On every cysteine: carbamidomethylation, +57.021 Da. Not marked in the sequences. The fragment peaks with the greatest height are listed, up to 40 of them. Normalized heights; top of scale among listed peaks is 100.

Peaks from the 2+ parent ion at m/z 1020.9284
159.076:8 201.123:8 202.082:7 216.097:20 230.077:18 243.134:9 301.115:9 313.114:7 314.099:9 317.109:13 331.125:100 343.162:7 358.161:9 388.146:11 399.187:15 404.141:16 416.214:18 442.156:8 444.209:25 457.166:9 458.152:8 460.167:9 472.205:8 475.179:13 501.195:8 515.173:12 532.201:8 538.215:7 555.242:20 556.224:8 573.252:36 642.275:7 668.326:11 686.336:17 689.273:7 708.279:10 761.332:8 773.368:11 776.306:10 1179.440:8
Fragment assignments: [(331.125, "b3"), (573.252, "b5"), (444.209, "b4"), (555.242, "b5-H2O"), (216.097, "b2"), (230.077, "internal-ND"), (416.214, "a4"), (686.336, "b6"), (404.141, "internal-SSND"), (475.179, "y5-H2O"), (317.109, "internal-SND"), (668.326, "b6-H2O"), (388.146, "y4-H2O"), (773.368, "b7"), (708.279, "y7"), (301.115, "internal-NDA"), (358.161, "internal-DIE"), (314.099, "b3-NH3"), (243.134, "internal-IE"), (501.195, "internal-NEEQ"), (472.205, "internal-NDIE"), (159.076, "y2-H2O"), (556.224, "b5-NH3"), (201.123, "internal-LS"), (202.082, "internal-SN"), (313.114, "b3-H2O"), (343.162, "internal-NDI")]
Putative peptide: TNDIELSSTNEEQSSNDAS
Est. probability: 0.90
PTMs: none
Monoisotopic mass: 2039.8403 Da
Precursor mass error: +0.9 ppm
Share of listed intensity explained: 79%
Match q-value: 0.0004
Source protein: Transmembrane protein (KIW84_056748, A0A9D4WZ66)
Residues: 270-288

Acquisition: Sample from Lathyrus oleraceus. Experimental condition: material: chloroplast membrane fraction; extract: sucrose gradient membrane fraction, in-gel tryptic digest. The protease here was trypsin. Instrument used: Orbitrap Eclipse.